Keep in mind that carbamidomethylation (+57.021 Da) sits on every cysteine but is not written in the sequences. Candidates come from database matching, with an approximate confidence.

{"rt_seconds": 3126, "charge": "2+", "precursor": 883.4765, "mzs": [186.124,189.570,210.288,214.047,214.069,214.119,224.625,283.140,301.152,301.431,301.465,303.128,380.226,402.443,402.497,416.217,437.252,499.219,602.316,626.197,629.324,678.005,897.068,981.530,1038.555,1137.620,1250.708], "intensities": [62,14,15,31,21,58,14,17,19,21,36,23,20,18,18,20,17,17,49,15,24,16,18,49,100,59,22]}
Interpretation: NVSSQIVGPGPKPEASAK
Confidence in the match: probable, 90%
Molecular formula: C76H128N22O26; Monoisotopic mass: 1764.9370 Da; Intensity explained: 66%; Bond coverage: 7 of 17; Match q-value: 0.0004; Protein: IST1 homolog (IST1, A0A4X1SM24)
Peak labels: 602.316 (y6), 981.530 (y10), 1038.555 (y11), 1137.620 (y12), 1250.708 (y13), 214.119 (b2), 301.152 (b3), 629.324 (b6), 283.140 (b3-H2O), 499.219 (b5-NH3), 186.124 (a2), 303.128 (SSQ internal), 380.226 (PGPK internal)

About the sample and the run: Species sampled: Sus scrofa domesticus. Enzymatic digestion was performed using trypsin. Spectra from Q Exactive HF, fragmentation method HCD.